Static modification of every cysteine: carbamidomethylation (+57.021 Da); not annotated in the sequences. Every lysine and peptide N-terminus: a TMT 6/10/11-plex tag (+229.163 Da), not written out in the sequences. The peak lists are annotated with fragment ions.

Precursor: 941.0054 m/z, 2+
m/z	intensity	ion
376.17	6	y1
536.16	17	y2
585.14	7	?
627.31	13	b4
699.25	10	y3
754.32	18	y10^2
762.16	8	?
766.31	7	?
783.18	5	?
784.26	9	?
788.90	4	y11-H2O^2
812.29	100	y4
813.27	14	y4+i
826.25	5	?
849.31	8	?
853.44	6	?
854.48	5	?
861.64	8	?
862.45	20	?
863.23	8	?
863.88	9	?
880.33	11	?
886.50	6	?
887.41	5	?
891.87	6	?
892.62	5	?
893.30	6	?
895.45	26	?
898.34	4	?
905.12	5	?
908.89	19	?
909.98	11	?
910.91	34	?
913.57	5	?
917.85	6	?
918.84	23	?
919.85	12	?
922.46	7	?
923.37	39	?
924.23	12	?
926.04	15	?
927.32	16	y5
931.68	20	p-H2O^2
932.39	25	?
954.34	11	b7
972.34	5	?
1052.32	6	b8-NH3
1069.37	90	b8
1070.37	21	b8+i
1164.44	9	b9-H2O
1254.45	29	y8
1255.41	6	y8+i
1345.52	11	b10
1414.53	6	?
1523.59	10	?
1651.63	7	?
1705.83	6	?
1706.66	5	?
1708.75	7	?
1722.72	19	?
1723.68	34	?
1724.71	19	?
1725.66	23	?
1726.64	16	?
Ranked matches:
1. GSPRPTEDLYCK, probability 0.99
Modifications: only the fixed ones
Intensity explained: 43%
Bond coverage: 7 of 11
Protein: Laminin subunit alpha-5 (LAMA5, O15230)
Residues: 72-83
Species: Homo sapiens
Neutral mass: 1879.996 Da
Residues the ladder does not order: G1-S2, P3-R4, P5-E7

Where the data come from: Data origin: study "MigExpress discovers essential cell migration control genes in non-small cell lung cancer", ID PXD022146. Sample origin: Homo sapiens. The proteins were cleaved with trypsin. Instrument and fragmentation method: Orbitrap Fusion Lumos, CID. MS2 resolution: low (0.5 m/z tolerance).